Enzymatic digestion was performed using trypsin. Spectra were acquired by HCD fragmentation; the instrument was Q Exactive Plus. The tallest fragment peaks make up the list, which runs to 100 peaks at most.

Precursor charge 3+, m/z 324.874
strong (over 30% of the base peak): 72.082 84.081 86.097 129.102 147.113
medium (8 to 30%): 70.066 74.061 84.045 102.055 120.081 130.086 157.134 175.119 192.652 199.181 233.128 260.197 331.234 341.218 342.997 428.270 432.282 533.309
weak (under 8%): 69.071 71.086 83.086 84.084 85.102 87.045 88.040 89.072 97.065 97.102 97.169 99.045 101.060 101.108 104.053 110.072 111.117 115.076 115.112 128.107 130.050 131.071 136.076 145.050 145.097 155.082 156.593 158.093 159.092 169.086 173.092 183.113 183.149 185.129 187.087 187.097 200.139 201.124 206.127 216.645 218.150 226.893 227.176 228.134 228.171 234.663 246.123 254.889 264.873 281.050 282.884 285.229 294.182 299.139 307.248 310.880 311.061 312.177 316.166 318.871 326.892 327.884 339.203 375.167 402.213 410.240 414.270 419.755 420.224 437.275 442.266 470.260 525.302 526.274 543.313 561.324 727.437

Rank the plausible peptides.
VKALETALK - 0.99

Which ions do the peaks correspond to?
147.113 is y1, 74.061 is y1²⁺, 260.197 is y2, 331.234 is y3, 432.282 is y4, 216.645 is y4²⁺, 561.324 is y5, 437.275 is y8²⁺, 228.171 is b2, 129.102 is y1-H2O, 130.086 is y1-NH3, 414.270 is y4-H2O, 543.313 is y5-H2O, 727.437 is y7-H2O, 428.270 is y8-H2O²⁺, 318.871 is precursor-H2O³⁺, 145.097 is TA-CO internal, 155.082 is TA-H2O internal, 157.134 is AL-CO internal, 173.092 is TA internal, 185.129 is AL internal, 200.139 is KA internal, 442.266 is KALE internal, 72.082 is immonium V, 84.045 is immonium E-H2O, 84.081 is immonium K-NH3, 86.097 is immonium L/I, 101.108 is immonium K, 102.055 is immonium E

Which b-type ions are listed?
b2.

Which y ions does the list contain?
y1, y2, y3, y4, y5 and y8.